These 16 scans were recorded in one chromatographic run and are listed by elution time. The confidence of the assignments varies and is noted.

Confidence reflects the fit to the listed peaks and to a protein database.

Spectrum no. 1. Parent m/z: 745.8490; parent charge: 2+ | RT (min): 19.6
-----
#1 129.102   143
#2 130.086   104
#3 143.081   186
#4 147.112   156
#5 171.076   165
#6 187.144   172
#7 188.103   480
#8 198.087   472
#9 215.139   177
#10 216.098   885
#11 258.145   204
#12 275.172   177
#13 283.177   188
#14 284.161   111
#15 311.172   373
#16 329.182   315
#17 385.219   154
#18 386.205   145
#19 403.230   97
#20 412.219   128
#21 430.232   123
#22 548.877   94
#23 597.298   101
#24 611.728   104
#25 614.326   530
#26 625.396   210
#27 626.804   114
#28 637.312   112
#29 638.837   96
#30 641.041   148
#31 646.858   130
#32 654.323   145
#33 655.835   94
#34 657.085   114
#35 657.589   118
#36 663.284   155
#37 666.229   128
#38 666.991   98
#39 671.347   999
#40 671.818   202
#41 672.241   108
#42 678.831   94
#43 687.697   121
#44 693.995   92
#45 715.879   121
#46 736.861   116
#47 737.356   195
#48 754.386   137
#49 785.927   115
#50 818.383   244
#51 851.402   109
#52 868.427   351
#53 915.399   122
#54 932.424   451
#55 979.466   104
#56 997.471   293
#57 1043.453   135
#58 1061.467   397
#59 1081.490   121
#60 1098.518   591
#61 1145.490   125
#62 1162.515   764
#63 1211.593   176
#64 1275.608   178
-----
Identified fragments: 129.102 y1-H2O | 130.086 y1-NH3 | 147.112 y1 | 187.144 int. TL-CO | 188.103 a2 | 198.087 b2-H2O | 215.139 int. TL | 216.098 b2 | 258.145 y2-NH3 | 275.172 y2 | 311.172 b3-H2O | 329.182 b3 | 385.219 y3-H2O | 386.205 y3-NH3 | 403.230 y3 | 412.219 b4-H2O | 430.232 b4 | 597.298 y5-NH3 | 614.326 y5 | 654.323 y6-NH3 | 671.347 y6 | 754.386 y7-CH4SO | 818.383 y7 | 868.427 y8-CH4SO | 915.399 y8-NH3 | 932.424 y8 | 997.471 y9-CH4SO | 1043.453 y9-H2O | 1061.467 y9 | 1098.518 y10-CH4SO | 1145.490 y10-NH3 | 1162.515 y10 | 1275.608 y11
Best candidate: NTLTENM[Oxidation]GPNQQK, high, 99%
Modifications: oxidation on M7
Theoretical neutral mass: 1489.6831 Da
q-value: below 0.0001
Order not shown by the fragments: N1-T2, P9-N10

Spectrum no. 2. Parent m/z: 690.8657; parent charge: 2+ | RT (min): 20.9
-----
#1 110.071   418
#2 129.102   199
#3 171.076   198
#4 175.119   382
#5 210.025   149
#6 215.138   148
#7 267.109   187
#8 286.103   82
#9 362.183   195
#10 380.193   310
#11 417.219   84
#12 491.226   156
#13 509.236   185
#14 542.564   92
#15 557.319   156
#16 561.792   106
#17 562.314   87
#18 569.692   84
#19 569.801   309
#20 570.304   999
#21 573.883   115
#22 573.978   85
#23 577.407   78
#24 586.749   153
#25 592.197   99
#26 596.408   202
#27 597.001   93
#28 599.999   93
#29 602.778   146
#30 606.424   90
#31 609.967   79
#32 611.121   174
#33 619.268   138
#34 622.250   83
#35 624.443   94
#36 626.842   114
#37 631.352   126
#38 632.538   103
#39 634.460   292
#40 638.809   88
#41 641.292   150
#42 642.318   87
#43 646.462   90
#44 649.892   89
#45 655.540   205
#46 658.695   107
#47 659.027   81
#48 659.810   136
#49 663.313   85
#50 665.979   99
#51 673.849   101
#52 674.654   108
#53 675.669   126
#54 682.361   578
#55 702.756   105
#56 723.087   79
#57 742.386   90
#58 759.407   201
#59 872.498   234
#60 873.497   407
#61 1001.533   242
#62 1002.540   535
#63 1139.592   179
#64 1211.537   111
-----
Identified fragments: 110.071 imm. H | 175.119 y1 | 215.138 a2 | 362.183 b3-H2O | 380.193 b3 | 491.226 b4-H2O | 509.236 b4 | 569.801 y9++ | 631.352 y5 | 682.361 precursor-NH3++ | 742.386 y6-NH3 | 759.407 y6 | 872.498 y7 | 1001.533 y8
Best candidate: EIHELQNKVDR, high, 99%
Modifications: none
Theoretical neutral mass: 1379.7157 Da
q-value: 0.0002
Order not shown by the fragments: E1-I2, N7-D10

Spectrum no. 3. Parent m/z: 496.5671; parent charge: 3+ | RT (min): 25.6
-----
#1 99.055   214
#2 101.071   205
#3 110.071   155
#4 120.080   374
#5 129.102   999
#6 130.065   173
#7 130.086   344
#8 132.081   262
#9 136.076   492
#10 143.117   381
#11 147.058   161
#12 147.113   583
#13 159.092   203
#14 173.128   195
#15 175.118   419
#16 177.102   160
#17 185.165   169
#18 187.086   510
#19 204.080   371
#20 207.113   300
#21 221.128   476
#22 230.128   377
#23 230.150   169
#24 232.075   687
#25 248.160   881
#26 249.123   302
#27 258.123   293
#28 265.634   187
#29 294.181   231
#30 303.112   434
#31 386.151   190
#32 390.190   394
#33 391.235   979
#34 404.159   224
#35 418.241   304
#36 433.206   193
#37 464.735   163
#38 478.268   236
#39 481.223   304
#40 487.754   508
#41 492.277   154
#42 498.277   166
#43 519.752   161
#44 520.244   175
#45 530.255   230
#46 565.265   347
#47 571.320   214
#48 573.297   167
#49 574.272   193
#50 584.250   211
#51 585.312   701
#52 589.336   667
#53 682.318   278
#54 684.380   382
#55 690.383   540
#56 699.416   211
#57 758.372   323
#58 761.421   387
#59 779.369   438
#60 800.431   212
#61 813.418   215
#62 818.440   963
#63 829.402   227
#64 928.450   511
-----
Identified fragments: 101.071 imm. Q | 110.071 imm. H | 159.092 imm. W | 175.118 y1 | 230.128 a2 | 258.123 b2 | 464.735 y8++ | 498.277 y4 | 519.752 y9-H2O++ | 520.244 y9-NH3++ | 585.312 y5 | 684.380 y6 | 813.418 y7 | 928.450 y8
Best candidate: AWSSQDEVSSHVR, high, 99%
Modifications: none
Theoretical neutral mass: 1486.6801 Da
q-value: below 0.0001
Order not shown by the fragments: A1-W2, S3-Q5, S10-V12

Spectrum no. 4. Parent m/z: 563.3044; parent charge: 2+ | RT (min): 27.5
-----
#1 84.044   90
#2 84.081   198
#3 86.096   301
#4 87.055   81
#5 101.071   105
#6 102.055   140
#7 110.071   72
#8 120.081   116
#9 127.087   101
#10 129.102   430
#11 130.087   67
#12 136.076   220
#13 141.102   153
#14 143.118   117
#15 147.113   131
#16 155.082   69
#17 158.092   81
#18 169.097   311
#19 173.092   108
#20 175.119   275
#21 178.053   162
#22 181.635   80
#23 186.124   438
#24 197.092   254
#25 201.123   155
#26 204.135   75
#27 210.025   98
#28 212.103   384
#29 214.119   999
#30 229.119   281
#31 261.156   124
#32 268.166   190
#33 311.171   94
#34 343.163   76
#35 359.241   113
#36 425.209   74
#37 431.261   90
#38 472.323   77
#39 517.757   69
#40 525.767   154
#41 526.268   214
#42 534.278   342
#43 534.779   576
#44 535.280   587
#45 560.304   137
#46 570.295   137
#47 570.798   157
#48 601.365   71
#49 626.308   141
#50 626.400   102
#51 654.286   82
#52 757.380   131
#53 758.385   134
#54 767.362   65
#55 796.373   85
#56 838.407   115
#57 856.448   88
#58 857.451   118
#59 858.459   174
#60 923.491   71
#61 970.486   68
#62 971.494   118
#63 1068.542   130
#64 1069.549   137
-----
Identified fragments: 84.044 a1 | 86.096 imm. L/I | 101.071 imm. Q | 102.055 imm. E | 158.092 y1-NH3 | 175.119 y1 | 359.241 y3 | 472.323 y4 | 601.365 y5 | 654.286 b5 | 767.362 b6 | 838.407 b7 | 858.459 y7
Best candidate: [Gln->pyro-Glu]-QREQEIALR, fairly high, 90%
Modifications: cyclisation to pyroglutamate on the N-terminus
Theoretical neutral mass: 1124.5938 Da
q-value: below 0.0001
Order not shown by the fragments: Q1-R2, E3-Q4

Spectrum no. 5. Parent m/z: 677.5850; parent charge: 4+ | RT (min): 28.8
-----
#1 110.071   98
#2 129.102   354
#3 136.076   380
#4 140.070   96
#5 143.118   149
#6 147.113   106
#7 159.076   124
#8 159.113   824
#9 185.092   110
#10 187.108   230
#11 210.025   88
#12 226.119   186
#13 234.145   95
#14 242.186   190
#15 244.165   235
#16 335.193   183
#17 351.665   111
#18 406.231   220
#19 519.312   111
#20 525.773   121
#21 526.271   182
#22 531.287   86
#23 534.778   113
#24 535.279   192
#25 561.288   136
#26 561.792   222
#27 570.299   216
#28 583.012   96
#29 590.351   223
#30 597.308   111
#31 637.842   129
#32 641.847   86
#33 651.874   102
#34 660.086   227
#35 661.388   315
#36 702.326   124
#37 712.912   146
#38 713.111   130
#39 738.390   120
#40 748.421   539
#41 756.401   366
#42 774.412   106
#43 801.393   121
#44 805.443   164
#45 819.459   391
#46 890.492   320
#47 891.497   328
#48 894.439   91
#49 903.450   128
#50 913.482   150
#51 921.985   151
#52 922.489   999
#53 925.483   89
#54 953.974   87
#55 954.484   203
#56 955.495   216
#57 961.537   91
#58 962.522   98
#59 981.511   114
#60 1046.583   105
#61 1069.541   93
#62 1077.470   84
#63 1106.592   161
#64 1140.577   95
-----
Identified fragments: 110.071 imm. H | 129.102 y1-H2O | 136.076 imm. Y | 147.113 y1 | 234.145 y2 | 351.665 b6++ | 651.874 y14++ | 661.388 y7 | 702.326 b6 | 748.421 y8 | 801.393 b7 | 805.443 y9 | 894.439 y19-H2O++ | 903.450 y19++ | 953.974 y20++ | 1046.583 y11
Best candidate: SKGHYEVTGSDDEAGKLQGSGVSLASK, fairly high, 90%
Modifications: none
Theoretical neutral mass: 2706.3097 Da
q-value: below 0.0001
Order not shown by the fragments: S1-E6, G9-E13, A14-K16, L17-Q18, G21-A25
Apparently also in the isolation window: SVSTRPQPAGSAAASAALASTK (3+, m/z 677.03): 187.108 b2 | 335.193 y3 | 406.231 y4 | 519.312 y5 | 531.287 b5 | 590.351 y6 | 756.401 b7 | 819.459 y9 | 890.492 y10 | 961.537 y11 | 981.511 b10

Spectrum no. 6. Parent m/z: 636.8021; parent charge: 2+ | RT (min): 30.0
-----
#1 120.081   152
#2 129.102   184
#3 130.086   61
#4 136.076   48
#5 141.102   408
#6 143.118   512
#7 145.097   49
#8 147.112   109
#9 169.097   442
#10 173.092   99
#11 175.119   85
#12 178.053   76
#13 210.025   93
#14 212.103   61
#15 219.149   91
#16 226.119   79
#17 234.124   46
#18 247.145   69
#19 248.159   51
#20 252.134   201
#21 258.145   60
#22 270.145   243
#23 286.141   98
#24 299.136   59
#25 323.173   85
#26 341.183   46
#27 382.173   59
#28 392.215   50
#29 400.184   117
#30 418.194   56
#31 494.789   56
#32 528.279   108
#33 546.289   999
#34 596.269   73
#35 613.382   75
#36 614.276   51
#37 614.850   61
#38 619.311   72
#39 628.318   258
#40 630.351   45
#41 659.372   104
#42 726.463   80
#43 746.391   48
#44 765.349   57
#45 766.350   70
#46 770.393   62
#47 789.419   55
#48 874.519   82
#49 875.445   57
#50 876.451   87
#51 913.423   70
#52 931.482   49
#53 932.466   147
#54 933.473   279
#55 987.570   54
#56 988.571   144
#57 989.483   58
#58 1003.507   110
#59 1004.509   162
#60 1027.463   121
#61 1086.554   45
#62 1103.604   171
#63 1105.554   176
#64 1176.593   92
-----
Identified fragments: 120.081 imm. F | 175.119 y1 | 219.149 a2 | 247.145 b2 | 765.349 y7
Best candidate: VFNFNSSNTSR, fairly high, 90%
Modifications: none
Theoretical neutral mass: 1271.5895 Da
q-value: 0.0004
Order not shown by the fragments: V1-F2, N3-F4, N5-S10

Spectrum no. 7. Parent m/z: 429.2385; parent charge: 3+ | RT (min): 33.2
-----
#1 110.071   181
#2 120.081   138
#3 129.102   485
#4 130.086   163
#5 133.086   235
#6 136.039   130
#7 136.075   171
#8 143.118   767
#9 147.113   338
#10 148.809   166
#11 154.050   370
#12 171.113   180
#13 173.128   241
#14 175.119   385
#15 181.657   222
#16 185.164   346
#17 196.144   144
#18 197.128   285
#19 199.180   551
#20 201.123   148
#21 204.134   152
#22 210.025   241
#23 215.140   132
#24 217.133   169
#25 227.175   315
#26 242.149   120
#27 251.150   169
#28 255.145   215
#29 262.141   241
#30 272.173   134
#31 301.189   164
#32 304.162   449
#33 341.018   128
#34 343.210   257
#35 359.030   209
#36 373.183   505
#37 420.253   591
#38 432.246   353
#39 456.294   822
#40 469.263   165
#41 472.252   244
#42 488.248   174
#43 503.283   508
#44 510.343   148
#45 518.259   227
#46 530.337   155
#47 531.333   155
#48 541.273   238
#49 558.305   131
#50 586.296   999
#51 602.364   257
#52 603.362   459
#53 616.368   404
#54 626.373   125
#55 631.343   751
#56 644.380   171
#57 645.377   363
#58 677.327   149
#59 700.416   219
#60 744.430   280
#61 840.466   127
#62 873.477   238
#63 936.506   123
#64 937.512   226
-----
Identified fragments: 120.081 imm. F | 175.119 y1 | 255.145 y2-NH3 | 272.173 y2 | 343.210 y3 | 373.183 b3 | 456.294 y4 | 472.252 b4 | 586.296 b5 | 603.362 y5 | 700.416 y6
Best candidate: RTDVNPFLAPR, high, 99%
Modifications: none
Theoretical neutral mass: 1284.6939 Da
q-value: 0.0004
Order not shown by the fragments: R1-D3

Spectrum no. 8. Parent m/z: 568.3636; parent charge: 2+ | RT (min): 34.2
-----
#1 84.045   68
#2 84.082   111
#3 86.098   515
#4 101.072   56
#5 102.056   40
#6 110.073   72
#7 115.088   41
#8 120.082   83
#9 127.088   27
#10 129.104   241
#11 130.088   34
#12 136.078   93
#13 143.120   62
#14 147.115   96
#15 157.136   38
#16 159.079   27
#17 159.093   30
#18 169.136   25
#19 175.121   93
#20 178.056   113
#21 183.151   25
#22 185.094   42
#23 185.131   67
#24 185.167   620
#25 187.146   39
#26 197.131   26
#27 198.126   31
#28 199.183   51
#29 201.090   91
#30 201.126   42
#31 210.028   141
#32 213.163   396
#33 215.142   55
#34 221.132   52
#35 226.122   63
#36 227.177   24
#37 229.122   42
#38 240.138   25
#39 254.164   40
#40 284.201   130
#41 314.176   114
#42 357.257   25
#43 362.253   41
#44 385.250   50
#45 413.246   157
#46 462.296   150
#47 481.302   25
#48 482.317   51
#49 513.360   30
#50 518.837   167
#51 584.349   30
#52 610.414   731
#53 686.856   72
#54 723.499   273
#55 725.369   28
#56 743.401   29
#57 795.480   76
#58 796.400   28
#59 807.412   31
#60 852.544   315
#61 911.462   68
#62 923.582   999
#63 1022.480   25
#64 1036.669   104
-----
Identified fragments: 84.045 imm. E-H2O | 84.082 imm. K-NH3 | 86.098 imm. L/I | 102.056 imm. E | 129.104 y1-H2O | 130.088 y1-NH3 | 147.115 y1 | 157.136 int. LA-CO | 185.131 int. LA | 185.167 a2 | 201.090 int. AE | 213.163 b2 | 254.164 int. PR | 284.201 b3 | 314.176 int. LAE | 357.257 y3 | 362.253 y6++ | 385.250 a4 | 413.246 b4 | 462.296 y8++ | 513.360 y4 | 518.837 y9++ | 610.414 y5 | 723.499 y6 | 852.544 y7 | 923.582 y8 | 1036.669 y9
Best candidate: VLAEIPRPLK, high, 99%
Modifications: none
Theoretical neutral mass: 1134.7125 Da
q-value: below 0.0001
Order not shown by the fragments: P8-L9

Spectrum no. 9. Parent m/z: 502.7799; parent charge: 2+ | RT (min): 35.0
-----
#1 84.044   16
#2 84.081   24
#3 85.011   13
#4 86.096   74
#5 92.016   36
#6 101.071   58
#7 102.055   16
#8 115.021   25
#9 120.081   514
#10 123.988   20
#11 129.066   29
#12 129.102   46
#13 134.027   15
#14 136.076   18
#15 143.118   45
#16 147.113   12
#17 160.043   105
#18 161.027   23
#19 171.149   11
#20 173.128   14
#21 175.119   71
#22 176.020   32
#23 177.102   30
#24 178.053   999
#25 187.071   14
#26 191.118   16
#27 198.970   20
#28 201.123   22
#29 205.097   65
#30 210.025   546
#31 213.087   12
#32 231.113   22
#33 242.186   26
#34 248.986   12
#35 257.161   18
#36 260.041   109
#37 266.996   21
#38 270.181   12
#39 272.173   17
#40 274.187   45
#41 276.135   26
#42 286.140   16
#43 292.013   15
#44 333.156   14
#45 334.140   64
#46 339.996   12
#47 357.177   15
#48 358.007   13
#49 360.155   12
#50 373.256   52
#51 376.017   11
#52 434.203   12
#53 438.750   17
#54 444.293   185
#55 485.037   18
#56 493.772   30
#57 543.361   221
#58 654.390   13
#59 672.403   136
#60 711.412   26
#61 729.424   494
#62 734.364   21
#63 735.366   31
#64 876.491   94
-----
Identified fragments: 84.044 imm. E-H2O | 101.071 a2 | 102.055 imm. E | 120.081 imm. F | 129.066 b2 | 175.119 y1 | 177.102 int. FG-CO | 187.071 int. GE | 205.097 int. FG | 257.161 y2-NH3 | 270.181 int. VAV | 274.187 y2 | 276.135 b3 | 286.140 int. GEV | 333.156 b4 | 334.140 int. FGE | 357.177 int. GEVA | 373.256 y3 | 438.750 y8++ | 444.293 y4 | 493.772 precursor-H2O++ | 543.361 y5 | 654.390 y6-H2O | 672.403 y6 | 711.412 y7-H2O | 729.424 y7 | 876.491 y8
Best candidate: GAFGEVAVVR, high, 99%
Modifications: none
Theoretical neutral mass: 1003.5451 Da
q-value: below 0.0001
Order not shown by the fragments: G1-A2

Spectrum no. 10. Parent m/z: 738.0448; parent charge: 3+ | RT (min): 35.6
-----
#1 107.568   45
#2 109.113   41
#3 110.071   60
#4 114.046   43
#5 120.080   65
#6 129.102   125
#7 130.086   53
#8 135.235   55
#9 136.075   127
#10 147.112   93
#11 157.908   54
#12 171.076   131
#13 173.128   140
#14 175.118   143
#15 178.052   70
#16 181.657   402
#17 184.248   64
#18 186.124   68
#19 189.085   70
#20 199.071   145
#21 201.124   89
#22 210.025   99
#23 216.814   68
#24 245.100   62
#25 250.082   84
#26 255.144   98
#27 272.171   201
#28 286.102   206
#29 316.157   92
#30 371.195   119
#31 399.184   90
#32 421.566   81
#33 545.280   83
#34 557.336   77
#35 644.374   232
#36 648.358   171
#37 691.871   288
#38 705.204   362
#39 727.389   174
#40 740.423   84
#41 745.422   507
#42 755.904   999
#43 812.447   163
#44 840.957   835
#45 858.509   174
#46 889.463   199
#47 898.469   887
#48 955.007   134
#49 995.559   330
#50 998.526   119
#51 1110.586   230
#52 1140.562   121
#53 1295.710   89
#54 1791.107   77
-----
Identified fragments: 110.071 imm. H | 173.128 int. SL-CO | 175.118 y1 | 186.124 int. GK | 189.085 a2 | 199.071 b2-H2O | 201.124 int. SL | 255.144 y2-NH3 | 272.171 y2 | 286.102 b3-H2O | 399.184 b4-H2O | 557.336 y5 | 644.374 y6 | 648.358 y12++ | 691.871 y13++ | 727.389 y14++ | 745.422 y7 | 755.904 y15++ | 812.447 y16++ | 840.957 y17++ | 858.509 y8 | 889.463 y18-H2O++ | 898.469 y18++ | 955.007 y19++ | 995.559 y9 | 998.526 y20++ | 1110.586 y10 | 1295.710 y12
Best candidate: ESSLDGLGASGKDHLTSATLPR, high, 99%
Modifications: none
Theoretical neutral mass: 2211.1131 Da
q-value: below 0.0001
Order not shown by the fragments: E1-S2, G11-K12, A18-L20

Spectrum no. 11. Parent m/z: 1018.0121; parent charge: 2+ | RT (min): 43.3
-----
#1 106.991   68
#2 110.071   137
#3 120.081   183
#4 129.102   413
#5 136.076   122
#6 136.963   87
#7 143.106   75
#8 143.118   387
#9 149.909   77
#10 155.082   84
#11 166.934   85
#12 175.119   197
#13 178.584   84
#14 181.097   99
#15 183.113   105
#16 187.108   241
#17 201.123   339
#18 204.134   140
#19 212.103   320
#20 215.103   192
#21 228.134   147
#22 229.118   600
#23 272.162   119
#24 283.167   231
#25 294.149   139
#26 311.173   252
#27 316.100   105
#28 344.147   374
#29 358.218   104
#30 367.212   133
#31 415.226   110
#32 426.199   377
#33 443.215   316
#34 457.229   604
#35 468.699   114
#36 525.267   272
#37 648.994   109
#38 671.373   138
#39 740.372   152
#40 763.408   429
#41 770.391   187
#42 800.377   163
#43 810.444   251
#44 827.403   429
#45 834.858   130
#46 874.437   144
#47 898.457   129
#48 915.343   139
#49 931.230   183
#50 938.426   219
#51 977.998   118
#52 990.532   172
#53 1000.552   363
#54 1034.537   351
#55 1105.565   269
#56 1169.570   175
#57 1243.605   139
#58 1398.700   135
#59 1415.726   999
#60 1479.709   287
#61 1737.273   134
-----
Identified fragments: 110.071 imm. H | 129.102 y1-H2O | 201.123 a2 | 229.118 b2 | 294.149 y2 | 311.173 int. VPN | 344.147 int. DID | 367.212 y3-CH4SO | 426.199 int. DVPN | 443.215 int. DIDV | 457.229 b4 | 525.267 int. PNVDV | 740.372 y13++ | 763.408 y7-CH4SO | 770.391 y6 | 827.403 y7 | 938.426 y8-NH3 | 990.532 y9-CH4SO | 1105.565 y10-CH4SO | 1169.570 y10 | 1415.726 y13-CH4SO | 1479.709 y13
Best candidate: LDIDVPNVDVQGPELHM[Oxidation]K, fairly high, 90%
Modifications: oxidation on M17
Theoretical neutral mass: 2034.0092 Da
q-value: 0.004
Order not shown by the fragments: L1-D2, I3-D4, P6-V8, D9-Q11, P13-H16, M17-K18

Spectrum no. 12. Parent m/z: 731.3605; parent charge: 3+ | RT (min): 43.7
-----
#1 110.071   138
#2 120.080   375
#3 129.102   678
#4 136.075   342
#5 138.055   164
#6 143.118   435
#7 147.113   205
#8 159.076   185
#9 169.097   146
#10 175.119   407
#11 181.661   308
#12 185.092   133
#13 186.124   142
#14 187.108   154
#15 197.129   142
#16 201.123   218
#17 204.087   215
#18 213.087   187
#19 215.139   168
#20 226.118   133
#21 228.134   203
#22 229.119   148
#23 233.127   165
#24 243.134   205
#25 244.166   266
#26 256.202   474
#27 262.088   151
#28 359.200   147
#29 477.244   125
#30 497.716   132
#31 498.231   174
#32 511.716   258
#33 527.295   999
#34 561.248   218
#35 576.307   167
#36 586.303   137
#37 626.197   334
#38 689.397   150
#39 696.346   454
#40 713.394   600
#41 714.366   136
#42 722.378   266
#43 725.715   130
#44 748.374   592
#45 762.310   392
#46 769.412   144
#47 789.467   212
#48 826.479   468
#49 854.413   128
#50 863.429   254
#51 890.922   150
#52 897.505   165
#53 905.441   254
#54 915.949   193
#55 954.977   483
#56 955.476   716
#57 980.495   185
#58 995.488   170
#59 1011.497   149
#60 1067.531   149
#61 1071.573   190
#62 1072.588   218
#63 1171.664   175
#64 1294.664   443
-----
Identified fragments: 136.075 imm. Y | 175.119 y1 | 262.088 b2 | 359.200 y3 | 527.295 y5 | 713.394 y7 | 762.310 b7 | 826.479 y8 | 897.505 y9 | 1071.573 y11
Best candidate: TC[Carbamidomethyl]LSEGNPYVSSALSVPASPR, fairly high, 90%
Modifications: carbamidomethylation on C2
Theoretical neutral mass: 2191.0579 Da
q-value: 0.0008
Order not shown by the fragments: T1-C2, L3-N7, P8-V10, S15-V16, P17-A18, S19-P20

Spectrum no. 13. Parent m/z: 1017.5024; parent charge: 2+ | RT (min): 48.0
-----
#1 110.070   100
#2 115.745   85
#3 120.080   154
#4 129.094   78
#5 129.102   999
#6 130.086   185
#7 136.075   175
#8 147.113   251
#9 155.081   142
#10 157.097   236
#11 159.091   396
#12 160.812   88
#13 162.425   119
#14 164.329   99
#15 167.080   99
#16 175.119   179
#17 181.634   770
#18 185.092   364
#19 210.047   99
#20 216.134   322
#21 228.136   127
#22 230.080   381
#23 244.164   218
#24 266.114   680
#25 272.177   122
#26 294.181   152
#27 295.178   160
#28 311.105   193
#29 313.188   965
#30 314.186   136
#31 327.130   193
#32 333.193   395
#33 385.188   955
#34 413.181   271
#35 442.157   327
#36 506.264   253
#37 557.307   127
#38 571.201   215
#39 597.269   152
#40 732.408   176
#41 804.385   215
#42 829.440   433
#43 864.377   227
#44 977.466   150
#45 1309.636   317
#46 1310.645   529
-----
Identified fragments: 120.080 imm. F | 129.102 y1-H2O | 130.086 y1-NH3 | 147.113 y1 | 159.091 imm. W | 266.114 b3 | 294.181 int. PPV | 295.178 int. PSK-H2O | 313.188 int. PSK | 327.130 int. PDN | 333.193 y2 | 385.188 a4 | 413.181 b4 | 442.157 int. PDND | 506.264 int. PPVPD | 557.307 y4-H2O | 571.201 int. PDNDE | 597.269 b6 | 804.385 y6 | 1309.636 y11
Best candidate: [Gln->pyro-Glu]-QGPFPSKPPVPDNDEIWK, fairly high, 90%
Modifications: cyclisation to pyroglutamate on the N-terminus
Theoretical neutral mass: 2032.9894 Da
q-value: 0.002
Order not shown by the fragments: Q1-P3, P5-S6, P8-D12, N13-I16

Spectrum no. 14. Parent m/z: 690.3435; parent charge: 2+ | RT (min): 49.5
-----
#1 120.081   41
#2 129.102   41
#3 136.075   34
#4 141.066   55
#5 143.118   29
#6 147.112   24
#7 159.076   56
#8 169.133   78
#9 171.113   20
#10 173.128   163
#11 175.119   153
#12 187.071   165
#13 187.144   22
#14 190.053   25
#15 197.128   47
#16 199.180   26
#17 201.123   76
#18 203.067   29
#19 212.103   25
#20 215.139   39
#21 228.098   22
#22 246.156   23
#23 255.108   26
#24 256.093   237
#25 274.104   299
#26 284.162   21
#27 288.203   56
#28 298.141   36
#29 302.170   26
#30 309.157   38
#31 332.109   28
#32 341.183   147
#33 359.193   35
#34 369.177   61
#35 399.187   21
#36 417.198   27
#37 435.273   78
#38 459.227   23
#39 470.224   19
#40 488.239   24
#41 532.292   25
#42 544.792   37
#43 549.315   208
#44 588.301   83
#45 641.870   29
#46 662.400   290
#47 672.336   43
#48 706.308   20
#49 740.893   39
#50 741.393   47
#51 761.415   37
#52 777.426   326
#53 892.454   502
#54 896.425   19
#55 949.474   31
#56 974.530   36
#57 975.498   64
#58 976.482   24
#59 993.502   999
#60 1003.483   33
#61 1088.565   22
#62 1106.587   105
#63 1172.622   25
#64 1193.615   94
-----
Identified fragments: 120.081 imm. F | 159.076 a2 | 173.128 int. SL-CO | 175.119 y1 | 187.071 b2 | 187.144 int. LT-CO | 197.128 int. LT-H2O | 201.123 int. SL | 203.067 int. DS | 215.139 int. LT | 256.093 b3-H2O | 274.104 b3 | 284.162 int. SLT-H2O | 288.203 y2 | 302.170 int. SLT | 332.109 int. TDD | 369.177 b4-H2O | 417.198 int. DSLT | 435.273 y3 | 470.224 b5-H2O | 488.239 b5 | 532.292 y4-NH3 | 544.792 y9-H2O++ | 549.315 y4 | 662.400 y5 | 777.426 y6 | 892.454 y7 | 975.498 y8-H2O | 976.482 y8-NH3 | 993.502 y8 | 1106.587 y9 | 1193.615 y10
Best candidate: ADSLTDDINFLR, high, 99%
Modifications: none
Theoretical neutral mass: 1378.6729 Da
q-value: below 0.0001
Order not shown by the fragments: A1-D2

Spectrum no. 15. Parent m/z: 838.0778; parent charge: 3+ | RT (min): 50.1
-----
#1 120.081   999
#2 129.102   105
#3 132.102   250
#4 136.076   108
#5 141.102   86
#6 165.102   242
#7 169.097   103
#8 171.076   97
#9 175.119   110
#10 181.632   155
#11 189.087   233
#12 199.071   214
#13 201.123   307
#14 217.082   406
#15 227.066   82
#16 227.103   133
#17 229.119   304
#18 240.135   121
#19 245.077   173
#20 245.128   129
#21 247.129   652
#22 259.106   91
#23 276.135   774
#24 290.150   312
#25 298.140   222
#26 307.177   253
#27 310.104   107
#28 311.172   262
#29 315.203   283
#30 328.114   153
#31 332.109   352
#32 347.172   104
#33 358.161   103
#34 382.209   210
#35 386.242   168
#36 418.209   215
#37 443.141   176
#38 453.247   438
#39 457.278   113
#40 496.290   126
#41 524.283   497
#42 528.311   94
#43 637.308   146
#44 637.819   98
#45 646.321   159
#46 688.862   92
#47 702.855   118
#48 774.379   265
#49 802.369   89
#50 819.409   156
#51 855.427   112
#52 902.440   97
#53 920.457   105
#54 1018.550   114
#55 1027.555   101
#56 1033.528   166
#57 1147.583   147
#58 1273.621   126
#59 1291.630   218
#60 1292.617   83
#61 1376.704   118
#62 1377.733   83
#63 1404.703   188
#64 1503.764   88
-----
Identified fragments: 120.081 imm. F | 132.102 y1 | 229.119 y2-H2O | 247.129 y2 | 259.106 int. NSG | 290.150 b3 | 298.140 int. PEA | 332.109 int. SED | 347.172 int. AFQ | 358.161 y3-H2O | 418.209 b4 | 774.379 b15-NH3++ | 802.369 b8
Best candidate: AAFQPEASPSHLTLNSGLVESEDL, low, 60%

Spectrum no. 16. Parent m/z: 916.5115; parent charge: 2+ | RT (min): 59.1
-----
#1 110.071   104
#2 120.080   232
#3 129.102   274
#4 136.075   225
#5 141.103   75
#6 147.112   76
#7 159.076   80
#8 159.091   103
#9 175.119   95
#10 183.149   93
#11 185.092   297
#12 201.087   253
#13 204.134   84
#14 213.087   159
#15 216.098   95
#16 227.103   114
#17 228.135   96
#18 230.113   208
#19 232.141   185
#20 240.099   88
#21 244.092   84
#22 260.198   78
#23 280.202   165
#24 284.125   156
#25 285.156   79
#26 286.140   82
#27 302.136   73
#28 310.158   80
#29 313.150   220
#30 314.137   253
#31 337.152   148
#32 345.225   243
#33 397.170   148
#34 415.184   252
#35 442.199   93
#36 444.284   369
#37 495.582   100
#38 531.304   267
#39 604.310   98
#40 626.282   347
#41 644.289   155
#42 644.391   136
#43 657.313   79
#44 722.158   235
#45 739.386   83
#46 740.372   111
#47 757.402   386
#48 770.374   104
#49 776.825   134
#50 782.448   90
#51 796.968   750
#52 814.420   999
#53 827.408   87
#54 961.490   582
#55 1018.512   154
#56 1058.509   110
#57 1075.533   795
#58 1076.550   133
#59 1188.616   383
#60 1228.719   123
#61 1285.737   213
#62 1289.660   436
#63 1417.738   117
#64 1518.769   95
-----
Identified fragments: 129.102 y1-H2O | 147.112 y1 | 240.099 b2 | 260.198 y2 | 337.152 b3 | 444.284 y4 | 604.310 b6 | 644.391 y6 | 770.374 b8-H2O | 796.968 y16++ | 1058.509 b11-NH3 | 1075.533 b11 | 1188.616 b12 | 1228.719 y12 | 1285.737 y13
Best candidate: [Gln->pyro-Glu]-QQPPLGPSSSLLSLPSLK, high, 99%
Modifications: cyclisation to pyroglutamate on the N-terminus
Theoretical neutral mass: 1831.0091 Da
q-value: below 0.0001
Order not shown by the fragments: Q1-Q2, P4-L5, P7-L11, S13-L14, P15-S16

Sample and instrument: Derived from Mus musculus. The sample: material: keratinocytes; genotype: Cre-inducible TurboID-MAP3K1 transgenic. Proteins were cut into peptides with trypsin. Tandem mass spectra were obtained on Orbitrap Eclipse by means of HCD fragmentation.